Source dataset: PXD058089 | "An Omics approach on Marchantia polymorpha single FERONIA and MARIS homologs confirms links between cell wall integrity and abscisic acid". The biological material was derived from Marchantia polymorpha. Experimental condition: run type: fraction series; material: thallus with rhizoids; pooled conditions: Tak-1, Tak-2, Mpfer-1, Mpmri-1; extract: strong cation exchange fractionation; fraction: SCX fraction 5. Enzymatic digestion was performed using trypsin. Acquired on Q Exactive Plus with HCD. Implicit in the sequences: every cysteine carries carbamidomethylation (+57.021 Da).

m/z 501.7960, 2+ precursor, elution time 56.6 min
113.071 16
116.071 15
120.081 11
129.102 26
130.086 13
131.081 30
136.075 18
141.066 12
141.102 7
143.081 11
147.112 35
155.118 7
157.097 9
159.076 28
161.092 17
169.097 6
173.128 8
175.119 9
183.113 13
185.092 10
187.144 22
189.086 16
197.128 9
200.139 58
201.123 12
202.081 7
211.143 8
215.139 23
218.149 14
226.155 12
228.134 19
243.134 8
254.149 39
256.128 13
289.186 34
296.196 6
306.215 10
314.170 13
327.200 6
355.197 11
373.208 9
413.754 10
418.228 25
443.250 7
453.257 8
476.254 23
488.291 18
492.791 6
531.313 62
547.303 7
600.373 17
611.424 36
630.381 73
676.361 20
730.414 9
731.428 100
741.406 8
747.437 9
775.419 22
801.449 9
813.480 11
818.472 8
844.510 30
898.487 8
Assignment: GTLTVLEAAK [near certain]
Modifications: none; Theoretical neutral mass: 1001.5757 Da; Error: +1.7 ppm; Bonds covered: 8 of 9; Stretches of unproven order: G1-T2
Peak identities: y7 731.43, y6 630.38, y5 531.31, y2-H2O 200.14, b3-H2O 254.15, y1 147.11, y3 289.19, y8 844.51, a2 131.08, b2 159.08, y1-H2O 129.10, y4 418.23, int TL 215.14, int TL-CO 187.14, y2 218.15, y1-NH3 130.09, int LEA 314.17, y2-NH3 201.12, b2-H2O 141.07, int AA 143.08, b4-H2O 355.20, y8-H2O++ 413.75, b4 373.21, int TL-H2O 197.13, int LE 243.13, int TVLE 443.25, parent-H2O++ 492.79